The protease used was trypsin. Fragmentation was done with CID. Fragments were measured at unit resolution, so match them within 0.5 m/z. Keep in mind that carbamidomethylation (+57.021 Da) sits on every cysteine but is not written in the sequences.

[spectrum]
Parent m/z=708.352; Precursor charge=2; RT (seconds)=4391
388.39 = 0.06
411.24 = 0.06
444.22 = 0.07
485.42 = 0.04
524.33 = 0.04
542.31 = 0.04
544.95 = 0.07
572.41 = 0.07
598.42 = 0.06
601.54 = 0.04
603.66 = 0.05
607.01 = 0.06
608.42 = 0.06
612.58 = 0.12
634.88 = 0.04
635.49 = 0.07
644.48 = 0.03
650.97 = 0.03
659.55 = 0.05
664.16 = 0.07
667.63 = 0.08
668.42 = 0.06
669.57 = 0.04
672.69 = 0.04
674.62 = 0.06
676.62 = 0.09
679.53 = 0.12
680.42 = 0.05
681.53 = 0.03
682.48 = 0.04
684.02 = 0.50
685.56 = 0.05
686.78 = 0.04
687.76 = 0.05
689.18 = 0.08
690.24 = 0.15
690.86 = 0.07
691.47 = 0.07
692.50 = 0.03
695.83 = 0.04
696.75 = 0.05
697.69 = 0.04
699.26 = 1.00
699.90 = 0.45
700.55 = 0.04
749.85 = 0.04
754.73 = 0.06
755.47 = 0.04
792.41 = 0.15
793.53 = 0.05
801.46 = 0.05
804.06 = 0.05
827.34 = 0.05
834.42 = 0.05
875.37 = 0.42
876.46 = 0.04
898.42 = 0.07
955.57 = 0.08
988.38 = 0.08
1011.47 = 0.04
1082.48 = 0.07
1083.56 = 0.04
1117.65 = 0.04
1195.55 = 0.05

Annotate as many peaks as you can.
388.39: y4, 572.41: y6, 792.41: y8, 955.57: y9, 444.22: b4-NH3, 827.34: b7-NH3, 898.42: b8-NH3, 1011.47: b9-NH3, 1082.48: b10-NH3, 1195.55: b11-NH3, 699.26: parent-H2O^2+, 793.53: y8 isotope, 1083.56: b10-NH3 isotope

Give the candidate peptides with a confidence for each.
QGQM[Oxidation]YGYALAIGK
Estimated confidence: 0.99